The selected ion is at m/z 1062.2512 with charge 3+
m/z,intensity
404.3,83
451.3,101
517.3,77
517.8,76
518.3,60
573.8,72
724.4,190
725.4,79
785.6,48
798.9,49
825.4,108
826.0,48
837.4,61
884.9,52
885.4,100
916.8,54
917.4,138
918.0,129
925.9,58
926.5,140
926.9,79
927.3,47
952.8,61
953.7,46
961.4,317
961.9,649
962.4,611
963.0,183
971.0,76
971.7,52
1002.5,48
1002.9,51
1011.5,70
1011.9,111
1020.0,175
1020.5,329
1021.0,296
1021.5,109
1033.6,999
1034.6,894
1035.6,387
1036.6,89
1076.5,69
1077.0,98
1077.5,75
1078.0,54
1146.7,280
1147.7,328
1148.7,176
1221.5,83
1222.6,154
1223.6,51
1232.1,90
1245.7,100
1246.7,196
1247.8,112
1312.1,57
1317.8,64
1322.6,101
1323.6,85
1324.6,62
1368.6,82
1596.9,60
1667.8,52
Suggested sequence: [TMTpro]-VGGGPLSDAYTGDTATTAVLPVLC[Carbamidomethyl]LK[TMTpro] (confidence 0.90)
Modified residues: a TMTpro tag on the N-terminus, carbamidomethylation on C24 and a TMTpro tag on K26
Molecular formula: C129[13C]14H236N30[15N]4O44S
Bonds covered: 10 of 25
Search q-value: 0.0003
Protein: Flagellar hook-length control protein FliK (KY5_7610, A0A291QM47)
Residues: 54-79
Interpreted peaks: {"404.3": "b1", "451.3": "y1", "517.3": "y6++", "573.8": "y7++", "724.4": "y3", "725.4": "y3 13C", "785.6": "b6", "825.4": "b15-H2O++ or b15-NH3++", "884.9": "b16++", "925.9": "b17-H2O++", "961.9": "b18-H2O++", "1020.5": "b19++", "1033.6": "y6", "1077.0": "b20++", "1146.7": "y7", "1221.5": "b10", "1245.7": "y8", "1322.6": "b11", "1323.6": "b11 13C"}

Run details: The sample was prepared from Streptomyces formicae. Sample details: material: whole-cell biomass; medium: SFM agar; time: 5 days growth. Peptides were generated by digestion with trypsin. MS/MS on Orbitrap Eclipse, fragmentation by CID. MS2 resolution: low (0.5 m/z tolerance).